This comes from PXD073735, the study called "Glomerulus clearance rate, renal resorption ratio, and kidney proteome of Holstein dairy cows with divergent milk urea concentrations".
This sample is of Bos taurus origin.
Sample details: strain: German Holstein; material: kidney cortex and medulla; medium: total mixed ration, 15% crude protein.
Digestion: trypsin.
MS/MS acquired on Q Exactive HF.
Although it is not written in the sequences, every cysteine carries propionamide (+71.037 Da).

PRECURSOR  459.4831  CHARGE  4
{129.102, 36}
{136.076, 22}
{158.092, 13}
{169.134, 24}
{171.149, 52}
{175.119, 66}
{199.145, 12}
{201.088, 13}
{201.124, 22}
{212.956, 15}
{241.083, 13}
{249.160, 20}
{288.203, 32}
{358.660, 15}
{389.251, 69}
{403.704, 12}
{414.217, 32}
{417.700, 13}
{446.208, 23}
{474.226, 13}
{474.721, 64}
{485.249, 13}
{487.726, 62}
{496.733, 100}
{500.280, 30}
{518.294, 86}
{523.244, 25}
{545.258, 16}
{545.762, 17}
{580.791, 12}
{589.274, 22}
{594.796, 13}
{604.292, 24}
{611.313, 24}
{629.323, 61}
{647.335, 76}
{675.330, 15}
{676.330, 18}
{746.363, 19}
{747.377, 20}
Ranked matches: {"YLHAPDHGTPVEETLR": "99%"}
Theoretical neutral mass: 1833.9010 Da; Mass error: +1.3 ppm; Share of listed intensity explained: 62%; Cleavages seen: 11 of 15; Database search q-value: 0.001; Species: Bos taurus; Neutral mass: 1833.903 Da; Peptide ends: one end was not made by the enzyme
Annotated peaks:
  136.076 imm Y
  158.092 y1-NH3
  175.119 y1
  249.160 a2
  288.203 y2
  389.251 y3
  414.217 b3
  417.700 b7++
  446.208 b8++
  485.249 b4
  487.726 b9-H2O++
  496.733 b9++
  500.280 y4-H2O
  518.294 y4
  545.258 b10++
  545.762 b10++ isotope
  594.796 b11++
  629.323 y5-H2O
  647.335 y5